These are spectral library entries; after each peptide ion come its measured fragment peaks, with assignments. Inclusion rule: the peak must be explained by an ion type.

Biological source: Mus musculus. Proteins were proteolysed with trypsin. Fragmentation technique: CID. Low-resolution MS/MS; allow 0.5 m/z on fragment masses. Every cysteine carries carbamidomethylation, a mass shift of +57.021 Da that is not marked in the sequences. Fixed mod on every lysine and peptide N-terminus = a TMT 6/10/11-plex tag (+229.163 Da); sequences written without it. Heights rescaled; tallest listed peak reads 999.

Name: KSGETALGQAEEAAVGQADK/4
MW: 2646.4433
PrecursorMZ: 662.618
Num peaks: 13
376.25 92 y1
377.17 26 y1 M+1
491.16 627 y2
492.08 131 y2 M+1
562.12 173 y3
563.12 49 y3 M+1
601.40 999 b8^2 or b14^3
690.19 158 y4
691.29 29 y4 M+1
730.20 64 y5-NH3
747.19 350 y5
748.16 79 y5 M+1
901.93 196 b14^2
Posterior probability: 0.99

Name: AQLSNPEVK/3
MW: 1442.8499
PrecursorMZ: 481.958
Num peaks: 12
342.32 247 y4-H2O^2
351.28 999 y4^2
376.23 483 y1
377.26 61 y1 M+1
408.35 135 y5^2
451.99 162 y6^2
475.32 361 y2
534.89 523 b8^2
542.16 38 b3
701.28 75 y4
743.22 509 b5
744.33 260 b5 M+1
Posterior probability: 0.99

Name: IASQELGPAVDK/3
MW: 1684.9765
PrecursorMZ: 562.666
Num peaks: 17
376.18 147 y1
377.22 42 y1 M+1
379.83 429 y5^2 or b5^2
408.15 115 y6^2
464.92 332 y7^2 or b7^2
491.12 398 y2
492.17 100 y2 M+1
548.80 376 b9^2
556.79 254 precursor-H2O^3
590.08 174 y3
591.21 35 y3 M+1
598.46 999 b10^2
655.93 111 b11^2
758.28 153 y5 or b5
815.31 40 y6
871.56 111 b6
928.28 129 b7 or y7
Posterior probability: 0.99

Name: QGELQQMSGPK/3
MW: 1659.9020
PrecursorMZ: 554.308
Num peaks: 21
237.10 129 y2^2
374.58 78 y5^2
376.20 39 y1
393.24 40 b5^2
438.84 91 y6^2
457.24 298 b6^2
473.22 784 y2
474.24 75 y2 M+1
513.70 66 b7-H2O^2
522.73 856 b7^2
530.15 373 y3
531.17 61 y3 M+1
548.18 611 precursor-H2O^3
566.30 492 b8^2
585.70 999 b9-H2O^2
594.66 217 b9^2
617.22 301 y4
618.28 33 y4 M+1
913.30 103 b6
1044.42 23 b7
1188.45 43 b9
Posterior probability: 0.98

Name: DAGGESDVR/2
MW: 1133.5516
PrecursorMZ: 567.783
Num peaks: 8
175.08 33 y1
274.20 527 y2
345.24 31 b1
476.22 38 y4
559.04 215 precursor-H2O^2
659.15 49 b5
861.38 999 b7
960.34 25 b8
Posterior probability: 0.95